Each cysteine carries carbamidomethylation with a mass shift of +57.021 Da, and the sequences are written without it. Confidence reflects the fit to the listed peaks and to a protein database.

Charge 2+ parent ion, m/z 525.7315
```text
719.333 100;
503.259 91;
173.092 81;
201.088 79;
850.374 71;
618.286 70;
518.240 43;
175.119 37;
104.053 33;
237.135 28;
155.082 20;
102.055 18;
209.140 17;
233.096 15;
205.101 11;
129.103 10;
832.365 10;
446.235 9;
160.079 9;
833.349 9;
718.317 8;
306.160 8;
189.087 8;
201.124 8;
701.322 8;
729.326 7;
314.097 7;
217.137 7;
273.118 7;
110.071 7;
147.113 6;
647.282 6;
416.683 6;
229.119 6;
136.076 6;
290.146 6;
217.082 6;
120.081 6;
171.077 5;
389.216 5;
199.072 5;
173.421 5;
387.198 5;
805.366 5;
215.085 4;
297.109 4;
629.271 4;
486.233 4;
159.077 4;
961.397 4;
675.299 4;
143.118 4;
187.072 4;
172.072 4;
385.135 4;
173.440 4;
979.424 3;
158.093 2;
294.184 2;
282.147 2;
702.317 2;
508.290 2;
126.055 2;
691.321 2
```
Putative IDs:
  AEMTDGGVDR [very strong]
Modifications: none
Elemental formula: C40H67N13O18S
Calculated monoisotopic mass: 1049.4448 Da
Mass error: +3.5 ppm
Backbone bonds with an ion: 9 of 9
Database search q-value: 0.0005
Neutral mass: 1049.448 Da
Peptide ends: one end was not made by the enzyme
Identified fragments: 175.119 = y1 | 290.146 = y2 | 389.216 = y3 | 446.235 = y4 | 503.259 = y5 | 618.286 = y6 | 719.333 = y7 | 850.374 = y8 | 979.424 = y9 | 201.088 = b2 | 158.093 = y1-NH3 | 273.118 = y2-NH3 | 486.233 = y5-NH3 | 701.322 = y7-H2O | 832.365 = y8-H2O | 833.349 = y8-NH3 | 416.683 = y8-H2O++ | 173.092 = a2 | 189.087 = int. TD-CO | 199.072 = int. TD-H2O | 205.101 = int. MT-CO | 215.085 = int. MT-H2O | 217.082 = int. TD | 233.096 = int. MT | 102.055 = imm(E) | 104.053 = imm(M)

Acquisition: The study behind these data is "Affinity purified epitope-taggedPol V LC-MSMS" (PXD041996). Sample species: Arabidopsis thaliana. Sample conditions: strain: T87 cell line; material: cultured cells; genotype: stably expressing 3xFLAG-10xHis-NRPE1 and GFP; extract: anti-FLAG affinity purified Pol V complex; medium: JPL3 medium. The protease used was trypsin. Precursors were fragmented using HCD; instrument: Q Exactive.